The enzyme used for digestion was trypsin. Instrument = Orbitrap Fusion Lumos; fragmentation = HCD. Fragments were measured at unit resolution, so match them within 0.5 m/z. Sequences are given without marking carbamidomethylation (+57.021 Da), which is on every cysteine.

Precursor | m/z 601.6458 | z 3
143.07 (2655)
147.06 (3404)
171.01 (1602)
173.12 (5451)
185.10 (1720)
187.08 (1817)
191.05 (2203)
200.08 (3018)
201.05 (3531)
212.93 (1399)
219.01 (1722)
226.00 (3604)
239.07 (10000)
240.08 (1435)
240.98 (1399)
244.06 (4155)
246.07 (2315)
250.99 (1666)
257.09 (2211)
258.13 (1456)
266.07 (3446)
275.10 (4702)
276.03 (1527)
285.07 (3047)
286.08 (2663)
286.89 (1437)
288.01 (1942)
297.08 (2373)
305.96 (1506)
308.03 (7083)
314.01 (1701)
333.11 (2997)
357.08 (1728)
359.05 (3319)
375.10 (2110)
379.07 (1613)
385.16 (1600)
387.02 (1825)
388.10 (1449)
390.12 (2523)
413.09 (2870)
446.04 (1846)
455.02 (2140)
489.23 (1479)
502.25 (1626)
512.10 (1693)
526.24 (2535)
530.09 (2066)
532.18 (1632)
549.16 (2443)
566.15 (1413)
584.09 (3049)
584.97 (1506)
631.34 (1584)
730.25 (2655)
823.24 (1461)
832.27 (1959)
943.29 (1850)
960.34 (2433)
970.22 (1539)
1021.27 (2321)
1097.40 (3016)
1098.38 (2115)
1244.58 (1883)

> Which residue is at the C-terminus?
Lysine, written K.

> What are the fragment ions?
147.06 y1 +K, 275.10 y2 +K, 390.12 y3 +D, 489.23 y4 +V, 832.27 y7 +IDD, 960.34 y8 +Q, 1097.40 y9 +H, 549.16 y9^2+, 1244.58 y10 +F, 201.05 b2 +LS, 446.04 b4 +MN, 257.09 y2-H2O, 314.01 b3-H2O, 413.09 b7-H2O^2+, 173.12 a2, 1098.38 y9 isotope

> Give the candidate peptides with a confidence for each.
LSMNLFHQIDDVDKK
Match confidence: firm

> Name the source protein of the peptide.
Uncharacterized protein ORF125 (ORF125, F1D1E8, Vibrio phage), residues 86 to 100.

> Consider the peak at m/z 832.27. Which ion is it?
The ion y7 gives the peak at m/z 832.27; it corresponds to the last 7 residues (IDDVDKK), charge 1+.

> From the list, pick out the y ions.
y1, y2, y3, y4, y7, y8, y9 and y10.

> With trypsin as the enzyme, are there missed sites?
1, namely after K14.